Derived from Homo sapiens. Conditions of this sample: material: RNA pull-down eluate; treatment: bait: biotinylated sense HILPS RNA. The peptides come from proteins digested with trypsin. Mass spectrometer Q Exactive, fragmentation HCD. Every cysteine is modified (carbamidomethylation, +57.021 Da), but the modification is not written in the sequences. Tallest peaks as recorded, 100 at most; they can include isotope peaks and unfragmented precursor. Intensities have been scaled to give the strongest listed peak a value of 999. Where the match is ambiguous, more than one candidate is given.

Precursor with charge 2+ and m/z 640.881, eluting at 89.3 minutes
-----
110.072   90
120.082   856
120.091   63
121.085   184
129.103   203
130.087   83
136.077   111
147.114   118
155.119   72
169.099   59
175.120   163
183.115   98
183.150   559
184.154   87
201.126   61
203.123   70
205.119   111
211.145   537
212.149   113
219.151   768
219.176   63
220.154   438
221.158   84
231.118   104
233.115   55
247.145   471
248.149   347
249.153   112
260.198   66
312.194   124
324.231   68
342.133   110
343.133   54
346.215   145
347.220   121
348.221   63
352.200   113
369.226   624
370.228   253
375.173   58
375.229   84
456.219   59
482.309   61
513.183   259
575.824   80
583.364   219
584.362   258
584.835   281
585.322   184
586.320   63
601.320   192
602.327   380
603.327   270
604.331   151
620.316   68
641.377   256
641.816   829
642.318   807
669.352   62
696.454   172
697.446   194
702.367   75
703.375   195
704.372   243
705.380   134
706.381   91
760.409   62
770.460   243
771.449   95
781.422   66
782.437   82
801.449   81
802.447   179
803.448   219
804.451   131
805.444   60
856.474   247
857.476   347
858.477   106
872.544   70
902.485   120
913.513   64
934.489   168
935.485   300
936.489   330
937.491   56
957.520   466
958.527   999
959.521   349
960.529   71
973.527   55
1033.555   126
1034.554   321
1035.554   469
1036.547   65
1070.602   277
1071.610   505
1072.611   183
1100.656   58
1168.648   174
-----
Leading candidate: LPITCLTIPPR
Reliability: 0.90
Formula: C58H101N15O15S
From protein: Serine/threonine-protein kinase PLK1 (PLK1, P53350)
Location: 314-324
Organism: Homo sapiens
Stretches of unproven order: L1-P2
Explained peaks: 175.120 (y1); 183.150 (a2); 184.154 (a2 iso1); 211.145 (b2); 212.149 (b2 iso1); 312.194 (int(PIT)); 324.231 (b3); 352.200 (y3-NH3); 369.226 (y3); 370.228 (y3 iso1); 375.173 (int(ITC)); 482.309 (y4); 575.824 (y10-NH3++); 583.364 (y5); 696.454 (y6); 781.422 (b7-H2O); 856.474 (y7); 957.520 (y8); 1070.602 (y9)